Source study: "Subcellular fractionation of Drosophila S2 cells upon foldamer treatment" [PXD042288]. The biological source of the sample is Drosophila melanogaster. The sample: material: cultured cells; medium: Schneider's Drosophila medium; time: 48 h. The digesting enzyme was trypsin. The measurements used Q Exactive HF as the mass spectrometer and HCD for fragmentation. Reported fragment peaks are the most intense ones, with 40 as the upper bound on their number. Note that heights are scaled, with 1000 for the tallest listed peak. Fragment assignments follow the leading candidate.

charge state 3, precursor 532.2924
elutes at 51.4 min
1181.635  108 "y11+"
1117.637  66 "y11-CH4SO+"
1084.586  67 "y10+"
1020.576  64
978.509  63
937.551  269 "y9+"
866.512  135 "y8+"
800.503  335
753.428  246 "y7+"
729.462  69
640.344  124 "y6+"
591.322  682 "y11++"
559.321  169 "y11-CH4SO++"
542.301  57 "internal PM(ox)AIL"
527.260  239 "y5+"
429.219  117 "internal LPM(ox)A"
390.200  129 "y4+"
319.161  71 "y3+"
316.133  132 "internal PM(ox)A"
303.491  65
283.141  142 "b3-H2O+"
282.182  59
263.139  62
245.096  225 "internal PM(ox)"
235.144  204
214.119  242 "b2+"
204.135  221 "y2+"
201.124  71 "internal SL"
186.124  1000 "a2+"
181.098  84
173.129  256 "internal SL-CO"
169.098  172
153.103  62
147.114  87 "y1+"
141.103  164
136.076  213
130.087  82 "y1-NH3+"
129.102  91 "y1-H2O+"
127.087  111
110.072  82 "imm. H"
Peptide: NVSLPM(ox)AILLHADGK, probability 0.99
Mods: oxidation on M6; Elemental formula: C70H119N19O21S; Calculated mass: 1593.8549 Da; Error: +0.3 ppm; Bonds covered: 12 of 14; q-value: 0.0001; Species: Drosophila melanogaster; Neutral mass: 1593.855 Da